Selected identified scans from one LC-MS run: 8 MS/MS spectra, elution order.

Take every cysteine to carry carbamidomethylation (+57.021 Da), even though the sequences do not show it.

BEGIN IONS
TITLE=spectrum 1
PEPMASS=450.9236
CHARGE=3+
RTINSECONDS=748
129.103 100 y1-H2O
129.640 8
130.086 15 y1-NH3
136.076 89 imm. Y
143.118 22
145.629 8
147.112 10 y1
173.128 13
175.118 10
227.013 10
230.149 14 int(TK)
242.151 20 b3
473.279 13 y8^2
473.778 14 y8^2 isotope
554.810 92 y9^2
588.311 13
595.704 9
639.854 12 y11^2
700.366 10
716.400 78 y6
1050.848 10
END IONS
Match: AGLYTKPQTSRK picked at isotope +1 [90%]
Modifications: none | Matched intensity: 80% | From protein: Small ribosomal subunit protein eS24 (rps24, Q75K27) | Order not shown by the fragments: G2-L3, T5-K6, P7-R11

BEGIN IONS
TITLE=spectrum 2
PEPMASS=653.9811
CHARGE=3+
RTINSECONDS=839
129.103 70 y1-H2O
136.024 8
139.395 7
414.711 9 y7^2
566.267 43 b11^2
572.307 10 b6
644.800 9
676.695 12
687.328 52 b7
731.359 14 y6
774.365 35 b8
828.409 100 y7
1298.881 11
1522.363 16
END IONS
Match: RGMVAGDSKNDPPQETEK picked at isotope +1 [90%]
Modifications: none | Matched intensity: 84% | Order not shown by the fragments: R1-G6, K9-D11, P13-K18

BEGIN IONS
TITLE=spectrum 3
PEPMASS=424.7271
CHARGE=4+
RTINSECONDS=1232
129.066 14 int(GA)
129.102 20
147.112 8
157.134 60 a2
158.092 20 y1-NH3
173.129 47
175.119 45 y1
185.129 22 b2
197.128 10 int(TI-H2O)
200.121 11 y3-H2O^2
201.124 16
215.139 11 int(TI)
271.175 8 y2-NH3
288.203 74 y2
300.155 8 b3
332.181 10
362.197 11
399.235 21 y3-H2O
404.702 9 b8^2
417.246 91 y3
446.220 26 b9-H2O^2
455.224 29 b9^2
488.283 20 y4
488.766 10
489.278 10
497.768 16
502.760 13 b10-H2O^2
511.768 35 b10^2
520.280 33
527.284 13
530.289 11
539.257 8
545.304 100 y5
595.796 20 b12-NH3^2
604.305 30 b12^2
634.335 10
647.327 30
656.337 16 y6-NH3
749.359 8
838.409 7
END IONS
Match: ALDKEGHGTIQGAELR picked at isotope +1 [99%]
Modifications: none | Matched intensity: 72% | From protein: Myosin, essential light chain (mlcE, P09402) | Order not shown by the fragments: A1-L2, K4-G8

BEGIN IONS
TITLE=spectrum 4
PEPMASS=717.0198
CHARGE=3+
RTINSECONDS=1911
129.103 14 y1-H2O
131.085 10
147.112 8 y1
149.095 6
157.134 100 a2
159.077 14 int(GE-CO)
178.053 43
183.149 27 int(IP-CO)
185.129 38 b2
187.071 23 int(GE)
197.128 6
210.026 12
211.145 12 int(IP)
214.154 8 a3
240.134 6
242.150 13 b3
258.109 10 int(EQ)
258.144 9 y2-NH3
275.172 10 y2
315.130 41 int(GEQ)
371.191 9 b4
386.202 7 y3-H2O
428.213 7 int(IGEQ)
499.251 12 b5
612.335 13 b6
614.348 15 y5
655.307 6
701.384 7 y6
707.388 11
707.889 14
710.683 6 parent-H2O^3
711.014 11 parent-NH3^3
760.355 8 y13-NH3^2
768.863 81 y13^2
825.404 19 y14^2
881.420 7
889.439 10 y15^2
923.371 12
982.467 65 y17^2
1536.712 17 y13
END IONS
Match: AIGEQIPIEDEDHSPIEQK picked at isotope +1 [99%]
Modifications: none | Matched intensity: 82% | From protein: GTP-binding nuclear protein Ran (ranB, Q554Y4) | Order not shown by the fragments: A1-I2, P7-H13, P15-E17

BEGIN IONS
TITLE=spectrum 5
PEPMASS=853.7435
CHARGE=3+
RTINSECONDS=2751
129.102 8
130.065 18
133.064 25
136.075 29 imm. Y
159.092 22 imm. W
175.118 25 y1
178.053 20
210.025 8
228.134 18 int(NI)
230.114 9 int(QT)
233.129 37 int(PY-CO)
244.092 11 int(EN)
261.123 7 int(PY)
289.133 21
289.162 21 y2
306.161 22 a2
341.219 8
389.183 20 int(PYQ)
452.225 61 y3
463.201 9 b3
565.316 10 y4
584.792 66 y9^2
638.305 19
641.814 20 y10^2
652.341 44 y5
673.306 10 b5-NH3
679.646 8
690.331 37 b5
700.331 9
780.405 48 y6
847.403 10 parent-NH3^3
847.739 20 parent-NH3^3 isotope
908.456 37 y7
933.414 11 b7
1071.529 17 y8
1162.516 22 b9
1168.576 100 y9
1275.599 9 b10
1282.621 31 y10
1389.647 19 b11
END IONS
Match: WFENIDQTQLNPYQQSIYNR picked at isotope +2 [99%]
Modifications: none | Matched intensity: 85% | From protein: Uncharacterized protein (DDB_G0274265, Q86AU2) | Order not shown by the fragments: W1-E3, N4-I5, D6-Q7, T8-Q9

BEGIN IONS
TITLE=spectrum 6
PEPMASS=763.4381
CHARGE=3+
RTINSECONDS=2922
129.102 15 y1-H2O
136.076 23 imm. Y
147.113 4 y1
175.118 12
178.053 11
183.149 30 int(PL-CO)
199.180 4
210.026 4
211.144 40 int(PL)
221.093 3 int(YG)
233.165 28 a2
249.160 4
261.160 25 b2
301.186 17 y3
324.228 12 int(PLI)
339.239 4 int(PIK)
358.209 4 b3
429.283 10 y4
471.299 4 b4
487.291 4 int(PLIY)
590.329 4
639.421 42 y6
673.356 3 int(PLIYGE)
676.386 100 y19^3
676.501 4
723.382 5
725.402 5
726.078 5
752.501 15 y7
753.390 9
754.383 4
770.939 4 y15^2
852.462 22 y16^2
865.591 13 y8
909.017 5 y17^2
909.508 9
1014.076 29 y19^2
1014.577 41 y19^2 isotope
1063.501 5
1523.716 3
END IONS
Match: IFPLIYGESTSDVIIPIKGPK picked at isotope +1 [99%]
Modifications: none | Matched intensity: 85% | From protein: Uncharacterized protein (DDB_G0275059, Q86I17) | Order not shown by the fragments: I1-F2, G7-V13, P16-I17, G19-P20

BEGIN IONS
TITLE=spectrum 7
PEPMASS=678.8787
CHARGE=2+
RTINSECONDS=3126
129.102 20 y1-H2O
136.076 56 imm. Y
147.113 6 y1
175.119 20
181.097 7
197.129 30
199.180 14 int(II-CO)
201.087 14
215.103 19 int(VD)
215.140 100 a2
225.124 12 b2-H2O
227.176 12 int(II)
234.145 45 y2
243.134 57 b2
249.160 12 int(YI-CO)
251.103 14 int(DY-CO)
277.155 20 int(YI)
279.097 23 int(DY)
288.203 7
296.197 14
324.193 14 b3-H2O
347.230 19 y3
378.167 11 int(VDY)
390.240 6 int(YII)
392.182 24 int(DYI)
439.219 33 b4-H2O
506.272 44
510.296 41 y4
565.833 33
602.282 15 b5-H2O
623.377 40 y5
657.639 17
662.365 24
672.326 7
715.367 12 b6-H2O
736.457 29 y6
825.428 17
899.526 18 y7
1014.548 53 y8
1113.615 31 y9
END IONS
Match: ELVDYIIYLSK picked at isotope +1 [99%]
Modifications: none | Matched intensity: 76% | From protein: Fucosyltransferase (fut10, Q54L56) | Order not shown by the fragments: E1-L2

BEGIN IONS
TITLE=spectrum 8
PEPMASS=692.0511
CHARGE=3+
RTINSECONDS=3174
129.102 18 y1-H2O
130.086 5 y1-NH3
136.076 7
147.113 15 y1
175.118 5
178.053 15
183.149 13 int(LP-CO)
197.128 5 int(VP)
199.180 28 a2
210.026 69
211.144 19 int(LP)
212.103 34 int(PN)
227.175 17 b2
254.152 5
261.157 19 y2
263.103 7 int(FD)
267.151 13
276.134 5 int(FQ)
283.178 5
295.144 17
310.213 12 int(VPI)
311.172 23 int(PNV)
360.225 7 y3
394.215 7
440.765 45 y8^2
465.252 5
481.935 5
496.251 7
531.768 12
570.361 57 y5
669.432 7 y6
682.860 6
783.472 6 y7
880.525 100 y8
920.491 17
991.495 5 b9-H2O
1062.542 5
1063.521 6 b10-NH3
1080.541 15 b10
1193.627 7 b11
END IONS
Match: LLFDFQSASALPNVPIVNK picked at isotope +1 [99%]
Modifications: none | Matched intensity: 70% | From protein: RCR-type E3 ubiquitin transferase (DDB_G0284853, Q54P29) | Order not shown by the fragments: F3-A10, P15-I16

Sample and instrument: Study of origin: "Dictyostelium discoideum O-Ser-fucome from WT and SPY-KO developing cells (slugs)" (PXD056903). The biological material was derived from Dictyostelium discoideum. Recorded for this sample: strain: AX3; genotype: wild type; treatment: immunoprecipitation with anti-O-Ser-fucose antibody; extract: anti-FOS immunoprecipitate. Enzymatic digestion was performed using trypsin. Spectra from Q Exactive Plus, fragmentation method HCD.